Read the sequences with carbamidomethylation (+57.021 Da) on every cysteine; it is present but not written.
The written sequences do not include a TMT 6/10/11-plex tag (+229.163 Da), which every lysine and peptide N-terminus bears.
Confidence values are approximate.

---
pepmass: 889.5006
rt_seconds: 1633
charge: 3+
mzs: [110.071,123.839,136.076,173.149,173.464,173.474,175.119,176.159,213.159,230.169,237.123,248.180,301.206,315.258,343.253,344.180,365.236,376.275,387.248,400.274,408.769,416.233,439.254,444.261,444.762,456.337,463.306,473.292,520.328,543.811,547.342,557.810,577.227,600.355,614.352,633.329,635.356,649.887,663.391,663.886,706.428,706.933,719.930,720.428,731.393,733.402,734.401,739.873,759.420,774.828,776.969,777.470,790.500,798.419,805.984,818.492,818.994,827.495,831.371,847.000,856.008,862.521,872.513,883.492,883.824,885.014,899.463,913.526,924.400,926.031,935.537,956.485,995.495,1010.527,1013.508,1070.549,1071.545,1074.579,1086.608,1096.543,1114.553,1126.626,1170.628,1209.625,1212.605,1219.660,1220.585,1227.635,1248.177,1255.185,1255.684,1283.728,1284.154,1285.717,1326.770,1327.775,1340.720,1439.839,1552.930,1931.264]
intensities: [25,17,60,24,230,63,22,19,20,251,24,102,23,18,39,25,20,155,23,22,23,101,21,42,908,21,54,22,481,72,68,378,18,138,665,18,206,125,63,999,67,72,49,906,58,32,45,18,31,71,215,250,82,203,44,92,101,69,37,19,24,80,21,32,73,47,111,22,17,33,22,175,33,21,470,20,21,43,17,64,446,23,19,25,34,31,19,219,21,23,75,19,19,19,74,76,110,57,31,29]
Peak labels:
663.886	b8^2
444.762	b4^2
720.428	b9^2
614.352	b7^2
520.328	y3
1013.508	y8
1114.553	y9
557.810	b6^2
230.169	intact tag
777.470	b10^2 M+1
1227.635	y10
776.969	b10^2
635.356	y4
798.419	y5
956.485	y7
376.275	y1
899.463	y6
1340.720	y11
416.233	b2
818.994	b11-H2O^2 M+1
818.492	b11-H2O^2
1327.775	b8 M+1
1326.770	b8
883.824	parent-NH3^3
827.495	b11^2
1096.543	y9-H2O
136.076	immonium Y
1439.839	b9
463.306	y2
995.495	y8-H2O
926.031	b14-H2O^2
883.492	parent-H2O^3
1552.930	b10
1209.625	y10-H2O
856.008	b12^2
387.248	b3^2
301.206	b1
473.292	internal-N[Deamidated]K
439.254	internal-PELV
213.159	internal-LV
847.000	b12-H2O^2
Assignment: AN[Deamidated]KDPELVLLTGGTYDGSK
Conf.: 99%
Elemental formula: C110[13C]12H199N24[15N]3O38; Calculated monoisotopic mass: 2665.4783 Da; Precursor mass error: +0.6 ppm; Cleavages seen: 17 of 18; From protein: L-glutamate gamma-semialdehyde dehydrogenase (CTHT_0060010, G0SEX2)

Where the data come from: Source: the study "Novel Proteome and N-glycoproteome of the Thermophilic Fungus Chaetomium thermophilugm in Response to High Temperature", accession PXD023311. The material is from Thermochaetoides thermophila. Experimental condition: strain: CGMCC 3.17990; material: mycelium; medium: CCM medium; time: 3 days growth; temperature: 30, 50 and 55 °C mixed in one TMT set; fraction: 16. Digestion protease: trypsin. The instrument in this experiment was Q Exactive Plus; ions were fragmented by HCD.